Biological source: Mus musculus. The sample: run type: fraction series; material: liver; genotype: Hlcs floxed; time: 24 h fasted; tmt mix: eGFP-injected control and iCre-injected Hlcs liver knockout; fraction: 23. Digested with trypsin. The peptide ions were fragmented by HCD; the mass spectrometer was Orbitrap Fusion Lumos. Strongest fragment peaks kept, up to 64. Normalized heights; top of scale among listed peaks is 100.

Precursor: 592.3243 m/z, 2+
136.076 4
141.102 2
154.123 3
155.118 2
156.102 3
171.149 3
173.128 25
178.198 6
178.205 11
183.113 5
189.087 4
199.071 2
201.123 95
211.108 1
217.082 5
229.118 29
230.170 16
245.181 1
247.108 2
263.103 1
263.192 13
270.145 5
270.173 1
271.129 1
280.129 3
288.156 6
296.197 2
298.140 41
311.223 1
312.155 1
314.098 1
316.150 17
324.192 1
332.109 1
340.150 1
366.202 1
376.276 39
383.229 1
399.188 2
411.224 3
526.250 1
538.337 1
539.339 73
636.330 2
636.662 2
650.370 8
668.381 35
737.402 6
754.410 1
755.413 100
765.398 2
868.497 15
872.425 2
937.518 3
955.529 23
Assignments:
- 376.28: y1+ +K(tmt)
- 539.34: y2+ +Y
- 668.38: y3+ +E
- 755.41: y4+ +S
- 868.50: y5+ +L
- 955.53: y6+ +S
- 229.12: b2+ +DI
- 316.15: b3+ +S
- 650.37: y3-H2O+
- 737.40: y4-H2O+
- 937.52: y6-H2O+
- 211.11: b2-H2O+
- 298.14: b3-H2O+
- 411.22: b4-H2O+
- 201.12: a2+
- 288.16: a3+
- 189.09: internal SE-CO
- 199.07: internal SE-H2O
- 217.08: internal SE
- 136.08: imm. Y
- 230.17: intact tag
Likeliest peptide: DISLSEYK(tmt)
P(correct): 99%
Modifications: a TMT 6/10/11-plex tag on K8; Elemental formula: C50[13C]4H87N10[15N]O18; Calculated mass: 1182.6335 Da; Mass error: +0.5 ppm; Matched intensity: 82%; Bonds covered: 6 of 7; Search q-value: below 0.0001; Species: Mus musculus; Precursor neutral mass: 1182.634 Da; Residues the ladder does not order: D1-I2